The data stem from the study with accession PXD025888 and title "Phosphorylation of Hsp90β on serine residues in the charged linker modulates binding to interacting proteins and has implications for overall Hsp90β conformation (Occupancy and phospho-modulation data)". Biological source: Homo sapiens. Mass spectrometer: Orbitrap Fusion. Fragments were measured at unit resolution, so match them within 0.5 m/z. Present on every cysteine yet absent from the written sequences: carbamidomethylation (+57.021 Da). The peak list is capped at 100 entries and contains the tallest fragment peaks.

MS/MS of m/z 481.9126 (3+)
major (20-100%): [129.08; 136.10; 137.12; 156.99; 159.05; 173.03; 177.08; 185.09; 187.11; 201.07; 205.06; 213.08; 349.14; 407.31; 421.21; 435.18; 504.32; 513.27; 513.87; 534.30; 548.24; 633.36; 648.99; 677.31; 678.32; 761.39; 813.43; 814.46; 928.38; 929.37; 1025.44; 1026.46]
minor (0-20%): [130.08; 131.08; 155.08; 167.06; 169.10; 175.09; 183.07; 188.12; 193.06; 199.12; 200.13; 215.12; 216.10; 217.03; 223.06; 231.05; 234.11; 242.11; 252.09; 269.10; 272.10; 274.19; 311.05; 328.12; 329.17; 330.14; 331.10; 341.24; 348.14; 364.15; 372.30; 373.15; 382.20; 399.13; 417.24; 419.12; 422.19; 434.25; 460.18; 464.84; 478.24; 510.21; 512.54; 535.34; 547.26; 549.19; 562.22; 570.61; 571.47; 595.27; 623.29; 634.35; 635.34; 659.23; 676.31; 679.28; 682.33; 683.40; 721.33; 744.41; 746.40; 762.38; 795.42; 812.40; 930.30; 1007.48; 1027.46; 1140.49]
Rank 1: FGVDPDK(+8)ELSYR(+10)
Certainty: 99%
Other contenders: none
Monoisotopic mass: 1442.7161 Da
Precursor error: -0.1 ppm
Share of listed intensity explained: 43%
Source protein: Cyclin-T1 (CCNT1, O60563)
Protein positions: 27-38
Organism: Homo sapiens
Precursor neutral mass: 1442.716 Da
Residues the ladder does not order: none
Labelled peaks: {"136.10": "immonium Y", "167.06": "y1-H2O", "177.08": "a2", "185.09": "y1", "205.06": "b2", "330.14": "y2-H2O", "348.14": "y2", "407.31": "y6^2+", "419.12": "b4", "435.18": "y3", "464.84": "y7^2+", "513.27": "y8^2+", "548.24": "y4", "549.19": "y4 iso1", "648.99": "y11^2+", "677.31": "y5", "678.32": "y5 iso1", "795.42": "y6-H2O", "813.43": "y6", "814.46": "y6 iso1", "928.38": "y7", "929.37": "y7 iso1", "1025.44": "y8", "1026.46": "y8 iso1", "1140.49": "y9"}